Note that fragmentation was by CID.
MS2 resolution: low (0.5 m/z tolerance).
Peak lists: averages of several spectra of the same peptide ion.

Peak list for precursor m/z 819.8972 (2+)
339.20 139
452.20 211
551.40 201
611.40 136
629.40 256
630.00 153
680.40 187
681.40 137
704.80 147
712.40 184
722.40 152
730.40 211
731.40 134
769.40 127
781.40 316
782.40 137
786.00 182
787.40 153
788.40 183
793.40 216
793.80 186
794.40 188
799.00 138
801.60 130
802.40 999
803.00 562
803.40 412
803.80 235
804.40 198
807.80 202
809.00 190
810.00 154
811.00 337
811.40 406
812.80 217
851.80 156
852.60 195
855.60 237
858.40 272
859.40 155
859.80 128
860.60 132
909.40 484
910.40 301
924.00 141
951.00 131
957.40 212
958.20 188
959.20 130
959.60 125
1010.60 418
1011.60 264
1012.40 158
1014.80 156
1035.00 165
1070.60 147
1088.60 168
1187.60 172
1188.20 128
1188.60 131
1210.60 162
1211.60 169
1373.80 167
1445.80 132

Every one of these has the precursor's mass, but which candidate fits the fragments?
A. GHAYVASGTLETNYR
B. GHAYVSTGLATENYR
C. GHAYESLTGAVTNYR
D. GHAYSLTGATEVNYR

Answer: D
Match counts for b and y ions: 6 for A, 6 for B, 6 for C and 17 for D.

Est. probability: 0.99
Identified fragments: 452.20 -> y3 +NYR, 551.40 -> y4 +V, 680.40 -> y5 +E, 781.40 -> y6 +T, 852.60 -> y7 +A, 909.40 -> y8 +G, 1010.60 -> y9 +T, 1210.60 -> y11 +SL, 1373.80 -> y12 +Y, 629.40 -> b6, 730.40 -> b7 +T, 787.40 -> b8 +G, 858.40 -> b9 +A, 959.60 -> b10 +T, 1088.60 -> b11 +E, 1187.60 -> b12 +V, 611.40 -> b6-H2O, 712.40 -> b7-H2O, 769.40 -> b8-H2O, 1070.60 -> b11-H2O, 811.00 -> parent-H2O(2+), 782.40 -> y6 13C, 859.40 -> b9 13C, 910.40 -> y8 13C, 1011.60 -> y9 13C